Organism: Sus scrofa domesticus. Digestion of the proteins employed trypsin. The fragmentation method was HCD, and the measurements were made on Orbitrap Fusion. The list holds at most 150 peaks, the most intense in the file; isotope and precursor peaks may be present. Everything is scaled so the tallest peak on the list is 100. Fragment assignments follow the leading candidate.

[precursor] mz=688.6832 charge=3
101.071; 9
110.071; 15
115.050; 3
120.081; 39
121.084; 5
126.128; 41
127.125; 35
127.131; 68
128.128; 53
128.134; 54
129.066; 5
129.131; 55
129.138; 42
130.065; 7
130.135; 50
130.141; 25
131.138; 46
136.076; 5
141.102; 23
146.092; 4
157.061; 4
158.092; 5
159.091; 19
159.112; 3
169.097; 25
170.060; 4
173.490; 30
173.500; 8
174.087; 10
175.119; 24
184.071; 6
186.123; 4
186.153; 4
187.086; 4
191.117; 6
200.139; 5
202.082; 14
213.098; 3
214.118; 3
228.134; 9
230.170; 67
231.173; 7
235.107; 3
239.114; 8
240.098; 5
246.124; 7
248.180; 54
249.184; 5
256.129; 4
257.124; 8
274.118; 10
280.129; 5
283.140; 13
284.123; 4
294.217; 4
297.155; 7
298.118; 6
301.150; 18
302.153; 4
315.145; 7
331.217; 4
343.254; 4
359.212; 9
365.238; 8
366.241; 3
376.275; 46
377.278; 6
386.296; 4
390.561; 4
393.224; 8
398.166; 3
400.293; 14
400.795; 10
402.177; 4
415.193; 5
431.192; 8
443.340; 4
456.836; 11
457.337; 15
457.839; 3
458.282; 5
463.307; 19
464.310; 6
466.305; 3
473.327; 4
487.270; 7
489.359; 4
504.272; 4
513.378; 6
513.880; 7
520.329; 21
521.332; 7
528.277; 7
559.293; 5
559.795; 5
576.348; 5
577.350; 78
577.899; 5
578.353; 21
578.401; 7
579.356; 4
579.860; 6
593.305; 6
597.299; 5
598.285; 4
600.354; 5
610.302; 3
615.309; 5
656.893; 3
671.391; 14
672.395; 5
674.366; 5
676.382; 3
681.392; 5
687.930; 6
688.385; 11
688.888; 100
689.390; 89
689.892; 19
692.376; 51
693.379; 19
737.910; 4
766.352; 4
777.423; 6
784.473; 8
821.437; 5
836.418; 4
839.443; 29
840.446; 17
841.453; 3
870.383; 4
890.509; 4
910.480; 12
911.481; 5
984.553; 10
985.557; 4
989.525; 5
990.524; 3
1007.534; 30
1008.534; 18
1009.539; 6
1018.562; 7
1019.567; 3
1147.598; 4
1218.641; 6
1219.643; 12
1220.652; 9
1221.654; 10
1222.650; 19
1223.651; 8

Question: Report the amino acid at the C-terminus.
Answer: Lysine [K].

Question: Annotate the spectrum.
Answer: 376.275: y1 +K[TMT6plex]; 463.307: y2 +S; 520.329: y3 +G; 577.350: y4 +G; 692.376: y5 +D; 839.443: y6 +F; 910.480: y7 +A; 1007.534: y8 +P; 504.272: y8(2+); 202.082: b2 +NS; 301.150: b3 +V; 415.193: b4 +N; 528.277: b5 +L; 615.309: b6 +S; 674.366: y5-H2O; 821.437: y6-H2O; 989.525: y8-H2O; 559.293: y9-H2O(2+); 184.071: b2-H2O; 283.140: b3-H2O; 284.123: b3-NH3; 398.166: b4-NH3; 597.299: b6-H2O; 598.285: b6-NH3; 174.087: a2; 115.050: int(GG); 141.102: int(PA-CO); 169.097: int(PA); 186.123: int(VN-CO); 200.139: int(NL-CO); 214.118: int(VN); 228.134: int(NL); 246.124: int(SW-CO); 257.124: int(QQ); 274.118: int(SW); 297.155: int(QPA); 315.145: int(WQ); 402.177: int(SWQ); 431.192: int(PAFD); 101.071: Imm-Q; 120.081: Imm-F; 159.091: Imm-W; 230.170: intact tag; 126.128: tag reporter; 127.125: tag reporter; 127.131: tag reporter; 128.128: tag reporter; 128.134: tag reporter; 129.131: tag reporter; 129.138: tag reporter; 130.135: tag reporter; 130.141: tag reporter; 131.138: tag reporter; 121.084: Imm-F isotope; 231.173: intact tag isotope; 302.153: b3 isotope; 377.278: y1 isotope; 464.310: y2 isotope; 521.332: y3 isotope; 559.795: y9-H2O(2+) isotope; 578.353: y4 isotope; 579.356: y4 2nd isotope; 693.379: y5 isotope; 840.446: y6 isotope; 841.453: y6 2nd isotope; 911.481: y7 isotope; 990.524: y8-H2O isotope; 1008.534: y8 isotope; 1009.539: y8 2nd isotope

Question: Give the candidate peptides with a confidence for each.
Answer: NSVNLSWQQPAFDGGSK[TMT6plex]
Confidence in the match: 0.99
Alternatives: none in contention

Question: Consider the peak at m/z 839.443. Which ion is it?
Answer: That's y6 at m/z 839.443, in other words the last 6 residues (FDGGSK), charge 1+.

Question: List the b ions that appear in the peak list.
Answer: b2, b3, b4, b5 and b6.

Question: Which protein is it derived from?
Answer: Titin (A0A480SN35), residues 21557 to 21573 (not unique: other genes encoding it, 18).